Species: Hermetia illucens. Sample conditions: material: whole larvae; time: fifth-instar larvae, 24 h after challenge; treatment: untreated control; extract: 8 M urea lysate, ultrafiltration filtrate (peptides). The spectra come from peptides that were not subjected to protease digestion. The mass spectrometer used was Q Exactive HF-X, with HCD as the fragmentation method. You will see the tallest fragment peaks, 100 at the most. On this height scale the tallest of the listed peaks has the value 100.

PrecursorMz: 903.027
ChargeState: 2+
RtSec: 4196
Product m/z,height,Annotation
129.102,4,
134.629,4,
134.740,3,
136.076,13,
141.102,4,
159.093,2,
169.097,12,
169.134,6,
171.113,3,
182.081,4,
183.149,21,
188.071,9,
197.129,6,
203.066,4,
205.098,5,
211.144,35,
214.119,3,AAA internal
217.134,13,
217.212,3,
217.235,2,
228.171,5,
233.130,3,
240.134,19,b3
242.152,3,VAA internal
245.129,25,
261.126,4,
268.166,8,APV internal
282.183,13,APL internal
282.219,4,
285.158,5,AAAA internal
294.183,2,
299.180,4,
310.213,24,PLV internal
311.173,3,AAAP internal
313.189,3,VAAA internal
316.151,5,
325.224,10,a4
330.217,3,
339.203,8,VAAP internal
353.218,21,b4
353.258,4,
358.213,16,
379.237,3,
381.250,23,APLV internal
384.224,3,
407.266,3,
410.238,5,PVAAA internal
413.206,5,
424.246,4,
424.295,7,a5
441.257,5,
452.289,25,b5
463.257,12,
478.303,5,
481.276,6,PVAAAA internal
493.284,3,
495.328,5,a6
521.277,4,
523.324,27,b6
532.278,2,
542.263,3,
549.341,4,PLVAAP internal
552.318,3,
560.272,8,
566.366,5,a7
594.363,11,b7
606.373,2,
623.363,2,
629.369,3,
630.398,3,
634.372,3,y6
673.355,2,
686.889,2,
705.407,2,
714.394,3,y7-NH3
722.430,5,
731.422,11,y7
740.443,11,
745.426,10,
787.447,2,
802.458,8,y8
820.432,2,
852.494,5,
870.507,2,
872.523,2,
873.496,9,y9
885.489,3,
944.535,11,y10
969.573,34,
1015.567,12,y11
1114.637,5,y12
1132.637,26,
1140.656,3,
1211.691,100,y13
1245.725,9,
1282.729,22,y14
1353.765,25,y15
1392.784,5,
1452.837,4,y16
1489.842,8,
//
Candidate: AAPLVAAPVAAAAPVFAARA (almost certain, 98%)
Mods: none | Molecular formula: C84H137N23O21 | Calculated mass: 1804.0359 Da | Share of listed intensity explained: 51% | Backbone bonds with an ion: 12 of 19 | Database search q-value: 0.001 | Observed mass: 1804.039 Da
Looks chimeric with: SDLPFIYPLERKIDV/2 at m/z 903.00, with 203.066: b2, 316.151: b3, 413.206: b4, 560.272: b5, 630.398: y5, 673.355: b6, 872.523: y7, 969.573: y8, 1132.637: y9, 1245.725: y10, 1392.784: y11, 1489.842: y12